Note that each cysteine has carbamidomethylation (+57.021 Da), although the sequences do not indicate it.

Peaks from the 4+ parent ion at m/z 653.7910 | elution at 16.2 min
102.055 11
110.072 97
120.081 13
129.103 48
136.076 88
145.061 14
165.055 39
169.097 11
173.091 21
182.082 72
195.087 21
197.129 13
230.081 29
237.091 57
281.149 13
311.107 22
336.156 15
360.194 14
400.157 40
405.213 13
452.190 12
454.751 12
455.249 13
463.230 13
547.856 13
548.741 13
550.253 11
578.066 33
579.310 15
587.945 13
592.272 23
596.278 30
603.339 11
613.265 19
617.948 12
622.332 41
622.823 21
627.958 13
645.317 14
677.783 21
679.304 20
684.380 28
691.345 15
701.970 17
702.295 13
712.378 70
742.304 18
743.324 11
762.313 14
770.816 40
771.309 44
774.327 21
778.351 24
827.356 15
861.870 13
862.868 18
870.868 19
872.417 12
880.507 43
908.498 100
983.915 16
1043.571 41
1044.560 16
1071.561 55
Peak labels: imm. E (102.06), imm. H (110.07), imm. Y (136.08), y1 (182.08), b2 (195.09), y2 (281.15), b4 (452.19), internal PEHV (463.23), b10++ (548.74), internal PEHVE (592.27), b11++ (613.27), b12++ (677.78), internal PEHVEV (691.35), b19+++ (701.97), b13++ (742.30), b14-NH3++ (762.31), b14++ (770.82), b7 (774.33), b15++ (827.36), b16-H2O++ (861.87), b16++ (870.87), y7 (872.42), b18++ (983.92)
Top candidate: HGQEQGHHGQEEQ(+0.98)GLSPEHVEVY (confidence 95%)
Mods: deamidation on Q13 | Molecular formula: C110H158N34O41 | Calculated mass: 2611.1324 Da | Precursor mass error: +1.0 ppm | Matched intensity: 36% | Bond coverage: 14 of 22 | Protein's organism: Homo sapiens | Neutral mass: 2611.135 Da | Residues the ladder does not order: H1-G2, Q3-E4, Q5-H7, H8-Q10, P17-E18, V20-E21

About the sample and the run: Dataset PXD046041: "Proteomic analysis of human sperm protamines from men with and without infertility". organism=Homo sapiens. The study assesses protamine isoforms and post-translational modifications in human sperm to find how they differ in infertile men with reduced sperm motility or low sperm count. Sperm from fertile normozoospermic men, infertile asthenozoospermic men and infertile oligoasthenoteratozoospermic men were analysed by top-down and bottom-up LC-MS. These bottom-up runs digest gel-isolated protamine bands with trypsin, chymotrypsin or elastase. Experimental condition: material: sperm; extract: acid-extracted protamines, gel bands of protamine 1 and 2. Proteins were proteolysed with chymotrypsin. Spectrometer: Orbitrap Fusion Lumos.